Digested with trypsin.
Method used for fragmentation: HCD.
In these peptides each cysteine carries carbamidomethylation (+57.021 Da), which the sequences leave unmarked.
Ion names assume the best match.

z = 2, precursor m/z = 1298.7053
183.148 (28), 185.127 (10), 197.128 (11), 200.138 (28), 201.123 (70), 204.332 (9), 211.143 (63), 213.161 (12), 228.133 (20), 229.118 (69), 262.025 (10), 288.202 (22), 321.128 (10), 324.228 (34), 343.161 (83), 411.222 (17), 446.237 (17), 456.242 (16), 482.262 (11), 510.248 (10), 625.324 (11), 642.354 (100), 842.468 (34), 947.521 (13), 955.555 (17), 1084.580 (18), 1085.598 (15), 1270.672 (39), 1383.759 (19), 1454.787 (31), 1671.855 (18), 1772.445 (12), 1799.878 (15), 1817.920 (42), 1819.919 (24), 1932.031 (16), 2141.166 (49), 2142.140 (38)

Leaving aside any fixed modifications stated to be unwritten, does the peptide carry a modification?
The answer is no.

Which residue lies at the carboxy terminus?
Arginine, i.e. R.

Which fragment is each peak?
y4 (446.24) | y6 +PV (642.35) | y8 +SL (842.47) | y9 +L (955.56) | y10 +E (1084.58) | y11 +W (1270.67) | y12 +L (1383.76) | y13 +A (1454.79) | y16 +FTD (1817.92) | y19 +PLI (2141.17) | b2 +DL (229.12) | b3 +N (343.16) | b4 +L (456.24) | y6-17 (625.32) | a2 (201.12) | internal LP-28 (183.15) | internal AL (185.13) | internal PV (197.13) | internal LN-28 (200.14) | internal LP (211.14) | internal LN (228.13) | internal LPL (324.23)

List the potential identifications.
DLNLPLIFTDALWELSLPVGVDR
Confidence: 99%
Not ruled out: none

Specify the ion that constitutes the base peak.
m/z 642.354 = y6; the last 6 residues (PVGVDR), charge 1+.

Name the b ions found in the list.
b2, b3 and b4.